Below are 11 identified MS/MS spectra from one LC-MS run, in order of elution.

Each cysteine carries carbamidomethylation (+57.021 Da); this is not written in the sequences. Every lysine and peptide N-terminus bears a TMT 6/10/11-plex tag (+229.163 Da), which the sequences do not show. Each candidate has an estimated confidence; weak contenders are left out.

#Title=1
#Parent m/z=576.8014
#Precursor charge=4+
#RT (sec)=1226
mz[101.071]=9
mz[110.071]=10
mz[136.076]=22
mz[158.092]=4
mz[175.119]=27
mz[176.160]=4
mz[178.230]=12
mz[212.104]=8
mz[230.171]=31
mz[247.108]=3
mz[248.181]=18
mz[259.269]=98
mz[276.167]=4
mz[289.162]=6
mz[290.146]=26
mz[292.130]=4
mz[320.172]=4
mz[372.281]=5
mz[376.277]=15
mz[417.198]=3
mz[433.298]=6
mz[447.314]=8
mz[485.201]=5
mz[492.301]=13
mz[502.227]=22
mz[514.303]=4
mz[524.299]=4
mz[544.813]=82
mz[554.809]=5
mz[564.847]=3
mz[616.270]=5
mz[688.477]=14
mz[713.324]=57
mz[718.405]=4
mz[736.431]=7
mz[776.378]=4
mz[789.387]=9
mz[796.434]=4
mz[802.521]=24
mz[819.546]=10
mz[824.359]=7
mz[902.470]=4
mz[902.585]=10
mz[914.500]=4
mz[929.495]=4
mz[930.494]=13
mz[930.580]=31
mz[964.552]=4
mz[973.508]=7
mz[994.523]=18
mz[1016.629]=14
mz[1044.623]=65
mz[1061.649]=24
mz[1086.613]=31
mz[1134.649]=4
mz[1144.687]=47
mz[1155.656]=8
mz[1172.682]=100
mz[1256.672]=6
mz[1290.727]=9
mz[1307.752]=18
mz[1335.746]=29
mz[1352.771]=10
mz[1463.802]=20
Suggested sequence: TKNQNQYQQPNPDDR - 99%
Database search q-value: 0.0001
Protein: Small, acid-soluble spore protein Tlp (tlp, Q45060)
Explained peaks: 101.071 is imm Q, 136.076 is imm Y, 158.092 is y1-NH3, 175.119 is y1, 212.104 is int. PN, 230.171 is tag ion, 290.146 is y2, 292.130 is int. QY, 485.201 is y4-NH3, 502.227 is y4, 514.303 is b5-NH3++, 616.270 is y5, 688.477 is b2, 713.324 is y6, 796.434 is b9++, 802.521 is b3, 824.359 is y7-NH3, 902.585 is a4, 930.580 is b4, 1016.629 is a5, 1044.623 is b5, 1144.687 is a6, 1155.656 is b6-NH3, 1172.682 is b6, 1307.752 is a7, 1335.746 is b7, 1463.802 is b8

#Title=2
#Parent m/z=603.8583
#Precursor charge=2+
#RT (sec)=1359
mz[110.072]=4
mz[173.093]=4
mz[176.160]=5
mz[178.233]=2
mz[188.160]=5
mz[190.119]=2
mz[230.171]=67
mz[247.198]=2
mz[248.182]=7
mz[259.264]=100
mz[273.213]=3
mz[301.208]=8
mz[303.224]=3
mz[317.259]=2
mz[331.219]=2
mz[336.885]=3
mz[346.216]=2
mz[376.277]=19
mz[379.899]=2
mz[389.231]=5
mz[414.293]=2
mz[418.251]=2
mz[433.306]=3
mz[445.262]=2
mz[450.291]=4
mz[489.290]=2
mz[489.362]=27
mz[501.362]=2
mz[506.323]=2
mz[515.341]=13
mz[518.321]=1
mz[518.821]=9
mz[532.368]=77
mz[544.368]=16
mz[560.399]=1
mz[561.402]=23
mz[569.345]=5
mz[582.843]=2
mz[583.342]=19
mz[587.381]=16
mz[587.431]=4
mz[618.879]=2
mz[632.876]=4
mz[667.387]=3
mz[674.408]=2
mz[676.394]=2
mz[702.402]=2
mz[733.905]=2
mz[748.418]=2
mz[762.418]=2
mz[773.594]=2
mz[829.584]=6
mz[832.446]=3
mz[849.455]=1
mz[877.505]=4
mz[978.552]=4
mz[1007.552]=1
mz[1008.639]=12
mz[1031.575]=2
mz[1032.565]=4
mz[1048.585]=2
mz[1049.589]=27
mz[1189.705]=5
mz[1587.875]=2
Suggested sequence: TSANVEK - 90%
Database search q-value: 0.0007
Protein: Uncharacterized oxidoreductase YoxD (yoxD, P14802)
Explained peaks: 230.171 is tag ion, 303.224 is a1, 331.219 is b1, 376.277 is y1, 418.251 is b2, 489.290 is b3, 674.408 is a5, 702.402 is b5

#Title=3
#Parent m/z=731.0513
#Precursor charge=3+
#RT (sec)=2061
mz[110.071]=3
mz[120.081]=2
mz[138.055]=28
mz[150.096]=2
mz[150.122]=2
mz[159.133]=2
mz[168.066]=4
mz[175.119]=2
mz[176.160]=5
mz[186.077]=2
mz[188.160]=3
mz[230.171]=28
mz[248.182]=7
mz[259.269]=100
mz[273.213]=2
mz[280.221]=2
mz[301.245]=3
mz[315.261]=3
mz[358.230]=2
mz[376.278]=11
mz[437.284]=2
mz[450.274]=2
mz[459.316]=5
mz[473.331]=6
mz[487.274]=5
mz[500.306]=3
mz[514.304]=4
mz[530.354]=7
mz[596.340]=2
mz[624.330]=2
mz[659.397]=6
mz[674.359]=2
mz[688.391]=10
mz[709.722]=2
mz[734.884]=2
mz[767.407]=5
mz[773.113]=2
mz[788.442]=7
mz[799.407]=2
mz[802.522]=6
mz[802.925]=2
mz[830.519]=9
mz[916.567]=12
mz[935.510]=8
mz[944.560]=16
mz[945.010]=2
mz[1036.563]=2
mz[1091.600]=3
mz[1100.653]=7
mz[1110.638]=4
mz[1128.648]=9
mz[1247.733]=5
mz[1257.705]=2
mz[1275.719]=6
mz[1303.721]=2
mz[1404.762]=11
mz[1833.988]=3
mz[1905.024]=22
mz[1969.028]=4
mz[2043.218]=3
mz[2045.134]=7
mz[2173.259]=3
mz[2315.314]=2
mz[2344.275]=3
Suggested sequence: KNENM(+15.99)TFEEAM(+15.99)K - 90%
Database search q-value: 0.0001
Protein: Exodeoxyribonuclease 7 small subunit (xseB, P54522)
Explained peaks: 120.081 is imm F, 230.171 is tag ion, 376.278 is y1, 459.316 is y2-CH4SO, 530.354 is y3-CH4SO, 659.397 is y4-CH4SO, 709.722 is p-CH4SO+++, 734.884 is b8++, 788.442 is y5-CH4SO, 799.407 is b9++, 802.522 is a3, 830.519 is b3, 916.567 is a4, 935.510 is y6-CH4SO, 944.560 is b4, 1036.563 is y7-CH4SO, 1091.600 is b5, 1128.648 is b6-CH4SO, 1275.719 is b7-CH4SO, 1404.762 is b8-CH4SO

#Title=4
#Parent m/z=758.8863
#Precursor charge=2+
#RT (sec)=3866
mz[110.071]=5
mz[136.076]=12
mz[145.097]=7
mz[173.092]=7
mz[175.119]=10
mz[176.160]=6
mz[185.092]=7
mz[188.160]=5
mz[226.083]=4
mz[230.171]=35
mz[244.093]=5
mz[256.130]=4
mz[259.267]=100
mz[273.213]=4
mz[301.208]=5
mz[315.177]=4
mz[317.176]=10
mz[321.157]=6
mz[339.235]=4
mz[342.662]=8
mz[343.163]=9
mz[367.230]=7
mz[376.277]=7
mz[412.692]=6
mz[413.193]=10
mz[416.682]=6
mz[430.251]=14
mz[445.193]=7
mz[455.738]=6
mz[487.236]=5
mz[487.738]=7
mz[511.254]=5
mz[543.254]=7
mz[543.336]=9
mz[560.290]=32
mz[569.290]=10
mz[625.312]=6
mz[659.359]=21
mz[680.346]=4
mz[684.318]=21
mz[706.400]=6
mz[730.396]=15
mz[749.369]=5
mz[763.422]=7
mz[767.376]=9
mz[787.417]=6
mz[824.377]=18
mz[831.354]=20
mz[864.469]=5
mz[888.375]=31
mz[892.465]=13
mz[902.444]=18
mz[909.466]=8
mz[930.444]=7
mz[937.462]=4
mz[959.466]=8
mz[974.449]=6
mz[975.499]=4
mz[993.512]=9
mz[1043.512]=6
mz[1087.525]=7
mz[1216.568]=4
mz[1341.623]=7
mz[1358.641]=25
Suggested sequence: AEIYGETWYR - 99%
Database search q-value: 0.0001
Protein: Uncharacterized protein YqfD (yqfD, P54469)
Explained peaks: 136.076 is imm Y, 175.119 is y1, 230.171 is tag ion, 273.213 is a1, 301.208 is b1, 321.157 is y2-NH3, 430.251 is b2, 543.336 is b3, 625.312 is y4, 706.400 is b4, 763.422 is b5, 864.469 is a6, 892.465 is b6, 974.449 is y7, 975.499 is b7-H2O, 993.512 is b7, 1087.525 is y8, 1216.568 is y9

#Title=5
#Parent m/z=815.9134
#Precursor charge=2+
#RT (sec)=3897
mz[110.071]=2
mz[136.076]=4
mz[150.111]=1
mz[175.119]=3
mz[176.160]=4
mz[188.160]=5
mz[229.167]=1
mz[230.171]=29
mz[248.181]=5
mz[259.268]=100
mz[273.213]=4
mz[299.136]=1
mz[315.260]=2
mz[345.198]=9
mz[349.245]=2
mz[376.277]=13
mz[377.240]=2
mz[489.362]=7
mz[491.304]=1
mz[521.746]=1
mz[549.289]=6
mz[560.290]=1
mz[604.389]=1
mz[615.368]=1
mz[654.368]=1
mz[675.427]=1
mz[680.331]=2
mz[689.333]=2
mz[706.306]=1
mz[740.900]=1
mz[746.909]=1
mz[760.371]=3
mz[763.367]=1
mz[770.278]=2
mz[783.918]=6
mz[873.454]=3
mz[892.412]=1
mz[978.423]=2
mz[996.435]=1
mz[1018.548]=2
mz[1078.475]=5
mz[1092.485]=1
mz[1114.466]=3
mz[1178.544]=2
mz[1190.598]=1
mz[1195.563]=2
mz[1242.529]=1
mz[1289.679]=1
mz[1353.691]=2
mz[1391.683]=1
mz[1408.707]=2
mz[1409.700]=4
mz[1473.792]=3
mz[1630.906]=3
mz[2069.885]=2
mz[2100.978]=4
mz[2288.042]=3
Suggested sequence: FGDMM(+15.99)EADLK - 90%
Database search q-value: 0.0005
Protein: Spore germination lipase LipC (lipC, P42969)
Explained peaks: 230.171 is tag ion, 349.245 is a1, 376.277 is y1, 377.240 is b1, 489.362 is y2, 549.289 is b3, 604.389 is y3, 675.427 is y4, 680.331 is b4, 763.367 is b5-CH4SO, 783.918 is p-CH4SO++, 892.412 is b6-CH4SO, 1018.548 is y7-CH4SO, 1078.475 is b8-CH4SO, 1190.598 is y9-CH4SO

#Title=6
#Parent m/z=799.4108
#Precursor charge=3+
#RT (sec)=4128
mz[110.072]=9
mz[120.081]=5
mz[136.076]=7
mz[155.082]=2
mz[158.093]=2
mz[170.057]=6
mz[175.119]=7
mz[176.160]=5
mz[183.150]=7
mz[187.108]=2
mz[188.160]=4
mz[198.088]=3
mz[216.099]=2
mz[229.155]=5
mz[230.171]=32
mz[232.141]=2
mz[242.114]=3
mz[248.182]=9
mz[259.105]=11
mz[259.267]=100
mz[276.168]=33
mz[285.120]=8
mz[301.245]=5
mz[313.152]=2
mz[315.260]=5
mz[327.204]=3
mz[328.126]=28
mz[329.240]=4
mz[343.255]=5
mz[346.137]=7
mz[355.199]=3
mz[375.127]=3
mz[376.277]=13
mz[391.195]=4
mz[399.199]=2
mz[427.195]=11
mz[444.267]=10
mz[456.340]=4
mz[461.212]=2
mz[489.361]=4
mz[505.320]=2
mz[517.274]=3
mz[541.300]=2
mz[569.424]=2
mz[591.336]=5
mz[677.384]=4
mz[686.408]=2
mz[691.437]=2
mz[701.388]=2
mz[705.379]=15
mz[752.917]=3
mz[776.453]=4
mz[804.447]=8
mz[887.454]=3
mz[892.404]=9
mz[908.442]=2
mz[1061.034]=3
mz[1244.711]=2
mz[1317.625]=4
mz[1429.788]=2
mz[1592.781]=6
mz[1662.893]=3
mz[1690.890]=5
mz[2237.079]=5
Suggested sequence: VDFNVPMKDGEVTDDTR - 99%
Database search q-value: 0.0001
Protein: Phosphoglycerate kinase (pgk, P40924)
Explained peaks: 120.081 is imm F, 158.093 is y1-NH3, 175.119 is y1, 230.171 is tag ion, 276.168 is y2, 301.245 is a1, 329.240 is b1, 391.195 is y3, 444.267 is b2, 591.336 is b3, 677.384 is a4, 701.388 is int. PMKD, 705.379 is b4, 752.917 is b9++, 776.453 is a5, 804.447 is b5, 887.454 is int. PMKDGE, 892.404 is y8, 1061.034 is b15++, 1592.781 is y12, 1662.893 is a11, 1690.890 is b11

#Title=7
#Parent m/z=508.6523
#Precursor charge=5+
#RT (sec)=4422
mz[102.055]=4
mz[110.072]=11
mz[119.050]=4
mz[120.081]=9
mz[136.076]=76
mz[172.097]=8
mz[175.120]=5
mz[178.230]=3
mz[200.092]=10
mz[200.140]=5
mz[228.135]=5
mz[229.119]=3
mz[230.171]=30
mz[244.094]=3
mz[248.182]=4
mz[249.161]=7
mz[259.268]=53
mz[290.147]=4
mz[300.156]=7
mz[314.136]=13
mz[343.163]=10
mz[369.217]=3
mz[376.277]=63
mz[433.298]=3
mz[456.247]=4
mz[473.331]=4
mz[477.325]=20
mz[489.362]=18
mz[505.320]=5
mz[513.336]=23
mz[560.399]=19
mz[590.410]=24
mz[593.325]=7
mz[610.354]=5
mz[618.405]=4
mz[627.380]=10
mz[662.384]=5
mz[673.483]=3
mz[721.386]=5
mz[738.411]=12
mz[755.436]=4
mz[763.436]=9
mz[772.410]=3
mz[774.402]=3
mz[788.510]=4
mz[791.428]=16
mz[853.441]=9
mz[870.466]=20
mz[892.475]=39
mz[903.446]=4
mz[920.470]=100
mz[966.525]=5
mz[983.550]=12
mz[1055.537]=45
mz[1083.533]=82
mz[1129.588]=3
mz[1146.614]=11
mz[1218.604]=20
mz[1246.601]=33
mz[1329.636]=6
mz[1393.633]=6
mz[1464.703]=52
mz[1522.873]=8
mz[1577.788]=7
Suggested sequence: RFEEEYYM(+15.99)YLDQNHK - 99%
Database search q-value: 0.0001
Protein: ATP synthase subunit alpha (atpA, P37808)
Explained peaks: 102.055 is imm E, 110.072 is imm H, 120.081 is imm F, 136.076 is imm Y, 229.119 is int. LD, 230.171 is tag ion, 244.094 is int. DQ, 376.277 is y1, 513.336 is y2, 610.354 is y3-NH3, 627.380 is y3, 662.384 is b3, 738.411 is y4-NH3, 755.436 is y4, 763.436 is a4, 774.402 is b4-NH3, 791.428 is b4, 853.441 is y5-NH3, 870.466 is y5, 892.475 is a5, 903.446 is b5-NH3, 920.470 is b5, 966.525 is y6-NH3, 983.550 is y6, 1055.537 is a6, 1083.533 is b6, 1129.588 is y7-NH3, 1146.614 is y7, 1218.604 is a7, 1246.601 is b7, 1329.636 is b8-CH4SO, 1393.633 is b8

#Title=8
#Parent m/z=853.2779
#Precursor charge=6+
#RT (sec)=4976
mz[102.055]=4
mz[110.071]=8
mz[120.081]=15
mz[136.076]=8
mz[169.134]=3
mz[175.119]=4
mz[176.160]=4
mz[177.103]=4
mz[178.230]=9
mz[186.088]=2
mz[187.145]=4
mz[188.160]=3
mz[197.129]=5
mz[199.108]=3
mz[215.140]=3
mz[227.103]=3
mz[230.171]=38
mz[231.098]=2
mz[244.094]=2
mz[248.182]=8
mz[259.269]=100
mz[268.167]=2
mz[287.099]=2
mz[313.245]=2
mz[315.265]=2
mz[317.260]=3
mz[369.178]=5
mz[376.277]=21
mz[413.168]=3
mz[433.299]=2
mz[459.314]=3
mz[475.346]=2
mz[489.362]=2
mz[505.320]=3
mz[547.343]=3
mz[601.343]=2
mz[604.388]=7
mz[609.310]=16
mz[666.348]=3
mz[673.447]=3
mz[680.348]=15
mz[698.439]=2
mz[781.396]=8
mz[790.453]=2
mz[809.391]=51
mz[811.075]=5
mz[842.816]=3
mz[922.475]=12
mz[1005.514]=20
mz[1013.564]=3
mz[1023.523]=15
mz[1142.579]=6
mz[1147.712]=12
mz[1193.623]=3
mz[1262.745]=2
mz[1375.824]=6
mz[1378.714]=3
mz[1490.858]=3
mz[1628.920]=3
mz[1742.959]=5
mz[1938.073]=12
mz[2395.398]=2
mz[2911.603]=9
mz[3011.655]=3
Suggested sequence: TYDAEITLGFSTTTEDQTGETVETKPVNHDIDKADVEK - 90%
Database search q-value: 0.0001
Protein: tRNA pseudouridine synthase B (truB, P32732)
Explained peaks: 102.055 is imm E, 110.071 is imm H, 120.081 is imm F, 136.076 is imm Y, 169.134 is int. PV-CO, 187.145 is int. IT-CO, 197.129 is int. PV, 215.140 is int. IT, 230.171 is tag ion, 231.098 is int. TE, 244.094 is int. DQ, 376.277 is y1, 459.314 is int. TK, 505.320 is y2, 604.388 is y3, 609.310 is b3, 680.348 is b4, 781.396 is a5, 790.453 is y5, 809.391 is b5, 922.475 is b6, 1005.514 is b7-H2O, 1023.523 is b7, 1147.712 is y6, 1193.623 is b9, 1262.745 is y7, 1375.824 is y8, 1490.858 is y9, 1938.073 is y13, 2911.603 is y20

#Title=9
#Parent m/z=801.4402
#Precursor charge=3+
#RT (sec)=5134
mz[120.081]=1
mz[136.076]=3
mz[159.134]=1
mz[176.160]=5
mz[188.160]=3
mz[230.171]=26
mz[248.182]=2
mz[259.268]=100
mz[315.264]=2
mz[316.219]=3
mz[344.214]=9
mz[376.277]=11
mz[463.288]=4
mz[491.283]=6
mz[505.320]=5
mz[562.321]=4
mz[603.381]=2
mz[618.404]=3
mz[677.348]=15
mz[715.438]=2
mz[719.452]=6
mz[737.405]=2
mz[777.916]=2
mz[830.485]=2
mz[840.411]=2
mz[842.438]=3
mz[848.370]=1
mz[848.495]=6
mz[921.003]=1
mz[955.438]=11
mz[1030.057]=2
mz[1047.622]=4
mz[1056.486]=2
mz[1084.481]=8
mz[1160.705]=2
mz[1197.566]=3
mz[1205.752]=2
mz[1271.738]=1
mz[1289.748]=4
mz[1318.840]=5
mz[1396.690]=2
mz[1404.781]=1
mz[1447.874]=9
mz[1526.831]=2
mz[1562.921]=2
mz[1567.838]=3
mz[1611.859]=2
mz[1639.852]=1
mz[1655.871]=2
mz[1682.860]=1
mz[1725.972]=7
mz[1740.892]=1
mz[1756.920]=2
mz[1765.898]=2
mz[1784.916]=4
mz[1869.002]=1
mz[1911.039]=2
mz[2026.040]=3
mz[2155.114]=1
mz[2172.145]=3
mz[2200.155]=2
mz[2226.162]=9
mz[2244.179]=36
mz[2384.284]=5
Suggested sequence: NFADYDEIKETIEK - 99%
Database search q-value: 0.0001
Protein: Disulfide bond formation protein D (bdbD, O32218)
Explained peaks: 120.081 is imm F, 136.076 is imm Y, 230.171 is tag ion, 316.219 is a1, 344.214 is b1, 376.277 is y1, 463.288 is a2, 491.283 is b2, 505.320 is y2, 562.321 is b3, 603.381 is y6++, 618.404 is y3, 677.348 is b4, 715.438 is y8-H2O++, 719.452 is y4, 777.916 is b9++, 830.485 is y5-H2O, 840.411 is b5, 842.438 is b10++, 848.495 is y5, 921.003 is y11++, 955.438 is b6, 1030.057 is y13++, 1056.486 is a7, 1084.481 is b7, 1197.566 is b8, 1205.752 is y6, 1318.840 is y7, 1447.874 is y8, 1562.921 is y9, 1725.972 is y10, 1756.920 is a11, 1784.916 is b11

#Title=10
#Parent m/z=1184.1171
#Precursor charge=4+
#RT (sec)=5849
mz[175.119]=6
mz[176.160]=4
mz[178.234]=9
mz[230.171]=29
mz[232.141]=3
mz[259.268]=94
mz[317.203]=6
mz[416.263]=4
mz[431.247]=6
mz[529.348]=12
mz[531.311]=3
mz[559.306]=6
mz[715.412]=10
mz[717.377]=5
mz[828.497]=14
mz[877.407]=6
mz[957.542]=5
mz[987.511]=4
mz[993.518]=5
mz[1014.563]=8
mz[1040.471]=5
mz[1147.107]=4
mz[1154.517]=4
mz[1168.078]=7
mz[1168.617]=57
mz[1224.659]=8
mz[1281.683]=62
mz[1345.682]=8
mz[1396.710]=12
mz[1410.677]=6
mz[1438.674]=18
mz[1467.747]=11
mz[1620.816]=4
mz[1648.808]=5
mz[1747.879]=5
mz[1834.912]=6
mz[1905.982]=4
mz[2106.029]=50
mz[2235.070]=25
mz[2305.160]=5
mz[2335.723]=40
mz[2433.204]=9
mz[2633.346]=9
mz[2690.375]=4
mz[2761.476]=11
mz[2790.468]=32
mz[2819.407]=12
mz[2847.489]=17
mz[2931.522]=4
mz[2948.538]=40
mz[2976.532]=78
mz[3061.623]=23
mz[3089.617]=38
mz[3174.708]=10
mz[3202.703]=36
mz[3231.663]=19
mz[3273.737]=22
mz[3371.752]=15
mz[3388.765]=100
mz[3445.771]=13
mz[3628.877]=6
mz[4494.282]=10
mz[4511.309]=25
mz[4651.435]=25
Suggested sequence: SNQGTCYNQRPIVSVGDEVVKGEILADGPSM(+15.99)ELGELALGR - 99%
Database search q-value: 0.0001
Protein: DNA-directed RNA polymerase subunit beta (rpoB, P37870)
Explained peaks: 175.119 is y1, 230.171 is tag ion, 232.141 is y2, 317.203 is b1, 416.263 is y4, 431.247 is b2, 529.348 is y5, 531.311 is a3, 559.306 is b3, 715.412 is y7, 717.377 is b5, 828.497 is y8, 877.407 is b6, 957.542 is y9, 1040.471 is b7, 1154.517 is b8, 1224.659 is y12-CH4SO, 1281.683 is y13-CH4SO, 1345.682 is y13, 1396.710 is y14-CH4SO, 1410.677 is a10, 1438.674 is b10, 1467.747 is y15-CH4SO, 1620.816 is a12, 1648.808 is b12, 1747.879 is b13, 1834.912 is b14, 2106.029 is b17, 2235.070 is b18, 2433.204 is b20, 2790.468 is b21, 2847.489 is b22, 2948.538 is a23, 2976.532 is b23, 3061.623 is a24, 3089.617 is b24, 3174.708 is a25, 3202.703 is b25, 3273.737 is b26, 3371.752 is b27-NH3, 3388.765 is b27, 3445.771 is b28

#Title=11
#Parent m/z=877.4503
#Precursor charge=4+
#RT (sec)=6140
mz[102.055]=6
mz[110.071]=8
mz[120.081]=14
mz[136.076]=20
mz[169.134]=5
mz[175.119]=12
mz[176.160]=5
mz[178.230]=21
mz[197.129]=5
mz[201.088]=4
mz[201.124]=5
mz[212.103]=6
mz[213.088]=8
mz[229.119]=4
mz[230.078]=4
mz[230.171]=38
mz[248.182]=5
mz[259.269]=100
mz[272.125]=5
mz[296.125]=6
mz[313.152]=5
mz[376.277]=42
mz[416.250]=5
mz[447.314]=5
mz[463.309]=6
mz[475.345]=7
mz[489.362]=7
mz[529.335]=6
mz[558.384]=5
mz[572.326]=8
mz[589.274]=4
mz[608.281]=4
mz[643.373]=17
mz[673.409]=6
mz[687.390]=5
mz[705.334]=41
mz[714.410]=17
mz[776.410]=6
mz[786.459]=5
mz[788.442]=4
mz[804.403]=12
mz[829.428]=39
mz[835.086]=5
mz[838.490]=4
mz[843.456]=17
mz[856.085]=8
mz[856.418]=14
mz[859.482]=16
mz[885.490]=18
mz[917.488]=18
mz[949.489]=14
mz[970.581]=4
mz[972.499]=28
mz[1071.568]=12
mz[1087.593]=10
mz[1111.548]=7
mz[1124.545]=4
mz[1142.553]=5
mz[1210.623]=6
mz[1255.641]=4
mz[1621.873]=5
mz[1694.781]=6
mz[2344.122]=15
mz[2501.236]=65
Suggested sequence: DVQAADPDTLPNTYLQYYLFPDDM(+15.99)VK - 90%
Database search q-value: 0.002
Protein: Maltose-6'-phosphate glucosidase (glvA, P54716)
Explained peaks: 120.081 is imm F, 136.076 is imm Y, 230.171 is tag ion, 313.152 is int. PNT, 376.277 is y1, 475.345 is y2, 558.384 is y3-CH4SO, 572.326 is b3, 673.409 is y4-CH4SO, 788.442 is y5-CH4SO, 829.428 is b6, 885.490 is y6-CH4SO, 949.489 is y6, 1124.545 is b9-H2O, 1142.553 is b9, 1255.641 is b10

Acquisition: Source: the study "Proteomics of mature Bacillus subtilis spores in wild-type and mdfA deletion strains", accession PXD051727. The sample was obtained from Bacillus subtilis PY79. Recorded for this sample: strain: PY79; material: mature spores; extract: high pH reversed-phase peptide fraction; fraction: 3. Peptides were produced with trypsin as the protease. Instrument for these spectra: Orbitrap Fusion.